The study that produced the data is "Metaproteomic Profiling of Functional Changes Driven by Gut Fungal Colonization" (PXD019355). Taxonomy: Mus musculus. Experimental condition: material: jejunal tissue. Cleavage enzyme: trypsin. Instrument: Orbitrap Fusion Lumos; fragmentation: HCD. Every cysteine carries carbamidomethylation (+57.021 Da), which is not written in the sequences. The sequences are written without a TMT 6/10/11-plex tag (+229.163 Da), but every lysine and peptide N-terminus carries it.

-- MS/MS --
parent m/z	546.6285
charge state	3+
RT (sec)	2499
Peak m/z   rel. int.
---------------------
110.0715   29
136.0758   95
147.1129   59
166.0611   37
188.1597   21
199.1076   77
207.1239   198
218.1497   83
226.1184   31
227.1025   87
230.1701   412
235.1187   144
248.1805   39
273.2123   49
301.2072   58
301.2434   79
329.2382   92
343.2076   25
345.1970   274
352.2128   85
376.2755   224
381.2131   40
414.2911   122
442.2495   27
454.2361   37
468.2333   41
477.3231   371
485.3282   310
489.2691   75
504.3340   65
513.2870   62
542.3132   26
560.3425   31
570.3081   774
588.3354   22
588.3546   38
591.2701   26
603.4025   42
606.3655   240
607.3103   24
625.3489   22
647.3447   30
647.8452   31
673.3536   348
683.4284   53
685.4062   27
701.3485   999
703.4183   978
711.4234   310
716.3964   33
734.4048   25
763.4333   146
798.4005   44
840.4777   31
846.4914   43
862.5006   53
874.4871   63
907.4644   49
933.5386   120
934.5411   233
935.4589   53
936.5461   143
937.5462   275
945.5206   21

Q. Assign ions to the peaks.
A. y1 +K 376.28; y2 +T 477.32; y3 +E 606.37; y4 +P 703.42; y4(2+) 352.21; y5 +H 840.48; y10(2+) 647.34; b1 +D 345.20; b2 +P 442.25; b3 +A 513.29; b4 +G 570.31; b5 +M 701.35; b6 +P 798.40; b7 +H 935.46; b7(2+) 468.23; y3-H2O 588.35; y4-H2O 685.41; y4-H2O(2+) 343.21; a4 542.31; a5 673.35; a7 907.46; int(PE-CO) 199.11; int(PH-CO) 207.12; int(PAG) 226.12; int(PE) 227.10; int(PH) 235.12; int(PAGMPH) 591.27; H immonium 110.07; intact tag 230.17; y10(2+) isotope 647.85

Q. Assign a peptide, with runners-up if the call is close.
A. DPAGMPHPETK
How sure: 99%

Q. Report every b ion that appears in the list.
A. b1, b2, b3, b4, b5, b6 and b7.

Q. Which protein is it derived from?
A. Bifunctional 3'-phosphoadenosine 5'-phosphosulfate synthase 2 (Papss2, O88428), residues 519 to 529 (other genes whose proteins hold it: 1).

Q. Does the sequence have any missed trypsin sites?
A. Zero missed sites.

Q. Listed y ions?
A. y1, y2, y3, y4, y5 and y10.